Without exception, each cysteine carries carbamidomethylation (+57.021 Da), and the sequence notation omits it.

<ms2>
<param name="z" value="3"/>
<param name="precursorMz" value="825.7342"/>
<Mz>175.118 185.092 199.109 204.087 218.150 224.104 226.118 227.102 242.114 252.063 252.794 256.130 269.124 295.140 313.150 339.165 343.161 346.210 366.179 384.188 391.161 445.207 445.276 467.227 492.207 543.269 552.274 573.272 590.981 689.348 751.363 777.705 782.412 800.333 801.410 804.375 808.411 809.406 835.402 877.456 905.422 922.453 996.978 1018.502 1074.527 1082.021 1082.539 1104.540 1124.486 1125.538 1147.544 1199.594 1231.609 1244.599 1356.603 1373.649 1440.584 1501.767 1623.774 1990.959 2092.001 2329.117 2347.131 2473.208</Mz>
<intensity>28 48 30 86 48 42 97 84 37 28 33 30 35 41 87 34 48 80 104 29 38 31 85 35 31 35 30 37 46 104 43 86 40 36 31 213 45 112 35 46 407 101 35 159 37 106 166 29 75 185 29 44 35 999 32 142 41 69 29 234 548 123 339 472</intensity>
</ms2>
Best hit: AGPSATFNEVKEPELTDEDVQAK (prob. 0.99)
Mods: none | Theoretical neutral mass: 2474.1813 Da | Precursor mass error: -0.2 ppm | Bonds covered: 18 of 22 | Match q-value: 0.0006 | Taxon: Nematostella vectensis | Order not fixed by the main ion series: A1-G2, N8-V10, E18-D19
Identified fragments: {"int. PS": 185.092, "int. EP-CO": 199.109, "y2": 218.150, "int. GPS-H2O": 224.104, "b3": 226.118, "int. EP": 227.102, "int. GPS": 242.114, "int. PSA": 256.130, "b4-H2O": 295.140, "b4": 313.150, "int. NEV": 343.161, "y3": 346.210, "b5-H2O": 366.179, "b5": 384.188, "int. FNE": 391.161, "y4": 445.276, "b6-H2O": 467.227, "int. TFNE": 492.207, "y5-NH3": 543.269, "y6": 689.348, "y13++": 751.363, "y7": 804.375, "y8": 905.422, "y16++": 922.453, "y9": 1018.502, "y19++": 1082.021, "y20++": 1125.538, "y10": 1147.544, "b12": 1231.609, "y11": 1244.599, "y12-NH3": 1356.603, "y12": 1373.649, "y17": 1990.959, "y18": 2092.001, "b22": 2329.117, "y21": 2347.131}

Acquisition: The biological material was derived from Nematostella vectensis. Cleavage enzyme: trypsin. Measured on Q Exactive. Processing: isotope clusters collapsed and converted to charge 1; other peaks left as measured.